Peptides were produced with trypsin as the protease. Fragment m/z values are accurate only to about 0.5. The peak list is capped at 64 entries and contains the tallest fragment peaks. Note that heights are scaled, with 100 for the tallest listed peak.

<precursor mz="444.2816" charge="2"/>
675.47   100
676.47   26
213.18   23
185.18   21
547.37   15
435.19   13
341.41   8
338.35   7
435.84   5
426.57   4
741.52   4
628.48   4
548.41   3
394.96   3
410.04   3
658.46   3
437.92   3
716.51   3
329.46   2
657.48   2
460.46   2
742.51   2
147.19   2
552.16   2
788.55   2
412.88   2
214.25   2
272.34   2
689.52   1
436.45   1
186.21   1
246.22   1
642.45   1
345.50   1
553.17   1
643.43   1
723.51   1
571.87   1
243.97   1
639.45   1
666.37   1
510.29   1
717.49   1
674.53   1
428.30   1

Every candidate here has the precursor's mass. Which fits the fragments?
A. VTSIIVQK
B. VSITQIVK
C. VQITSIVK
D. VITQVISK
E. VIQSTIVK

E, which is VIQSTIVK. The number of matched b and y ions is 5 for A, 7 for B, 8 for C, 7 for D and 13 for E.

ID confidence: near certain, 99%
Marked peaks: 185.18 = a2; 213.18 = b2; 338.35 = y6(2+); 394.96 = y7(2+); 435.19 = prec-H2O(2+); 460.46 = y4; 547.37 = y5; 548.41 = y5 isotope; 657.48 = y6-H2O; 658.46 = y6-NH3; 675.47 = y6; 676.47 = y6 isotope; 741.52 = b7; 742.51 = b7 isotope